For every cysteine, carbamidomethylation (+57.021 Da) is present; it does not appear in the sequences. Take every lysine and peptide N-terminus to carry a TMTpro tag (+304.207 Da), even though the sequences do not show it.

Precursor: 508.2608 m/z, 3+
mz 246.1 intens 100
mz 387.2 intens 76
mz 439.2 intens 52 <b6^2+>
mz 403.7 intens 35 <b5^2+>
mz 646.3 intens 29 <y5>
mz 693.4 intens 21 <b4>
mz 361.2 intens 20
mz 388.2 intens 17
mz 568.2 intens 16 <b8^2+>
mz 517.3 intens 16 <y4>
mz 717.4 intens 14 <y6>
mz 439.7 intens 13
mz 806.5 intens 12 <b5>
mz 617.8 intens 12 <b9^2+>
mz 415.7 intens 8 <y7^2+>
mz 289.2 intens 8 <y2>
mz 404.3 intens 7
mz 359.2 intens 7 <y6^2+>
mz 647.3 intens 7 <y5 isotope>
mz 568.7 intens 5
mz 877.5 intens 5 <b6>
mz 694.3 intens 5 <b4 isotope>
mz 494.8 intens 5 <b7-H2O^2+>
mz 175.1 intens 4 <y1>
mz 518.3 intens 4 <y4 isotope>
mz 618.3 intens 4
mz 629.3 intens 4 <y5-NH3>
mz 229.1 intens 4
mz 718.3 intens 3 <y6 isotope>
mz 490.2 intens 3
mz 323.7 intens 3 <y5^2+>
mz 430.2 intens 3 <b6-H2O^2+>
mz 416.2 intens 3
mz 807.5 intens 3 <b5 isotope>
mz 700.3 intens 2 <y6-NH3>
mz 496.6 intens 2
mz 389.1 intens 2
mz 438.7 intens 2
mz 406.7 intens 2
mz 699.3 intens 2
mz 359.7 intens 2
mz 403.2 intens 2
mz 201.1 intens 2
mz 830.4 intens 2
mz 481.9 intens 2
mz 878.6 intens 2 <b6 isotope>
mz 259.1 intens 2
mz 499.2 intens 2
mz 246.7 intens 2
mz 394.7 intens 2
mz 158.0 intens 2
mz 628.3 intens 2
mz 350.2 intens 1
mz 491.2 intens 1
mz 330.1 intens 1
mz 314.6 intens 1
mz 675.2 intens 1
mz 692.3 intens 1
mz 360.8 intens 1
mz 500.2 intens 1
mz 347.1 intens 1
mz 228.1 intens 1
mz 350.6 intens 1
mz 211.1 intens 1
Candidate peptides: {"SDGELAEEVNR": 0.99}
PTMs: only the fixed ones
Calculated mass: 1521.7596 Da
Explained intensity: 49%
Bond coverage: 7 of 10
Residues the ladder does not order: S1-E4

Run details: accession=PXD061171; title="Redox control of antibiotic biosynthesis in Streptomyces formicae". Organism(s): Streptomyces formicae. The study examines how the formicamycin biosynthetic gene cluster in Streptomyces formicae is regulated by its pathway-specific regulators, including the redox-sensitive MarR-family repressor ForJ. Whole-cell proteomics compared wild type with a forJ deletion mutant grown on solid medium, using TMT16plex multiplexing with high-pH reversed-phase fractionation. Sample details: material: whole-cell biomass; medium: SFM agar; time: 5 days growth. Digestion was done with trypsin. Run on Orbitrap Eclipse, fragmented with CID. Fragment tolerance: 0.5 m/z.